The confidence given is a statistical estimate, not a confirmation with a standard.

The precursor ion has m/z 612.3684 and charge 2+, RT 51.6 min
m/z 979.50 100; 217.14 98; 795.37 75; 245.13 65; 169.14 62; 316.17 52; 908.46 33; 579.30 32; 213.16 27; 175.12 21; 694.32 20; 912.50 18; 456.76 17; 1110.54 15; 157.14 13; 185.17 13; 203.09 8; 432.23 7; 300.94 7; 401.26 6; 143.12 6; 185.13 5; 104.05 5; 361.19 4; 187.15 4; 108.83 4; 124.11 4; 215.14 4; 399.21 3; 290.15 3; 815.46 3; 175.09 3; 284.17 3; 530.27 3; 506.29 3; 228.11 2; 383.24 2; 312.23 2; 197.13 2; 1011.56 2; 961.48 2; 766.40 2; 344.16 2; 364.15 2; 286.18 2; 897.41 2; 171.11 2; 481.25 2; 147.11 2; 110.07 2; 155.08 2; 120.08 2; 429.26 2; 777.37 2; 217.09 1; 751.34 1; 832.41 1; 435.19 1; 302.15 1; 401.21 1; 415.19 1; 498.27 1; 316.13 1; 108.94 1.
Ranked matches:
* LVVPGFIDVHK	0.90
Modifications: none; Elemental formula: C59H94N14O14; Calculated monoisotopic mass: 1222.7074 Da; Mass error: +12.1 ppm; Explained intensity: 12%; Bonds covered: 7 of 10; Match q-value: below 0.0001; Residues the ladder does not order: L1-V2, G5-I7
Marked peaks: {"y1": 147.11, "y2": 284.17, "y3": 383.24, "y4": 498.27, "y7": 815.46, "y8": 912.50, "y8²⁺": 456.76, "y9²⁺": 506.29, "b2": 213.16, "b3": 312.23, "y4-NH3": 481.25, "a2": 185.17, "H immonium": 110.07, "F immonium": 120.08}
Another precursor seems to contribute: IMAITDFAADR/2 at m/z 612.32, with y1 175.12, b2 245.13, y2 290.15, b3 316.17, y3 361.19, b4 429.26, y4 432.23, y5 579.30, y6 694.32, y7 795.37, y8 908.46, y9 979.50, y10 1110.54

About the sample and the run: Digestion enzyme: trypsin. Acquisition: HCD on Q Exactive HF-X.